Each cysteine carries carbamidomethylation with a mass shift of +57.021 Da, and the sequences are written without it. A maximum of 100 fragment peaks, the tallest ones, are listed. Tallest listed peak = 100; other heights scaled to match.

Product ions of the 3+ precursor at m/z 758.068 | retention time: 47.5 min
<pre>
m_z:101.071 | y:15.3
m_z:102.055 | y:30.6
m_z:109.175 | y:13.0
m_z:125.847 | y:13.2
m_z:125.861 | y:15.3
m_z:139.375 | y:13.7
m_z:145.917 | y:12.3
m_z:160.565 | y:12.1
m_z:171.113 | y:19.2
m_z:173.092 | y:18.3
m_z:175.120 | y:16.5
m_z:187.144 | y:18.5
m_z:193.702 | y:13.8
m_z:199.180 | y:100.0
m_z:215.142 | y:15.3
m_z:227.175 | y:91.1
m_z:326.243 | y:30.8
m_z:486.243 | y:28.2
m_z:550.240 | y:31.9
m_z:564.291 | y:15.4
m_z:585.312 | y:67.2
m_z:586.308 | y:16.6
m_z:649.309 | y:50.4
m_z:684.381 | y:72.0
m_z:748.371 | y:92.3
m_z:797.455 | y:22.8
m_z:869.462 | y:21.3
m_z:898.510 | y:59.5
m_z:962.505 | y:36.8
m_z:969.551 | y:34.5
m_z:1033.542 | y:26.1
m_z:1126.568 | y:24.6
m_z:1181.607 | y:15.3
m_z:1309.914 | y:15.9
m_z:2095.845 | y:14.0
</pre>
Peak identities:
mz,ion
175.120,y1 +R
550.240,y4 +NNM[+15.9949]
649.309,y5 +V
748.371,y6 +V
962.505,y8 +TL
1033.542,y9 +A
227.175,b2 +LI
326.243,b3 +V
869.462,b8
1126.568,b11 +GEA
486.243,y4-CH4SO
585.312,y5-CH4SO
684.381,y6-CH4SO
898.510,y8-CH4SO
969.551,y9-CH4SO
199.180,a2
171.113,int VA
173.092,int AT
102.055,imm. E
Proposed sequence: LIVAEDVEGEALATLVVNNM[+15.9949]R
Confidence: 99%
Molecular formula: C97H166N26O34S; Theoretical neutral mass: 2271.1780 Da; Intensity explained: 78%; Cleavages seen: 10 of 20; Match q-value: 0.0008; Neutral mass: 2271.182 Da; Specificity: one end was not made by the enzyme; Residues the ladder does not order: A4-E8, G9-A11, T14-L15, N18-M20

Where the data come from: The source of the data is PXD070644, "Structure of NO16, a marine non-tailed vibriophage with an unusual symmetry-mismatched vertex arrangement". Species listed for the study: Vibrio anguillarum and Elsinorevirus NO16. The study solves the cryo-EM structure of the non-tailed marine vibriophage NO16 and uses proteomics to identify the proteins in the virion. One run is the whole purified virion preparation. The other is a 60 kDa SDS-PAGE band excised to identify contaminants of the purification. Experimental condition: material: SDS-PAGE gel band (60 kDa) of purified phage preparation; extract: in-gel trypsin digestion. Cleaved with trypsin. Instrument and fragmentation method: Orbitrap Exploris 240, HCD.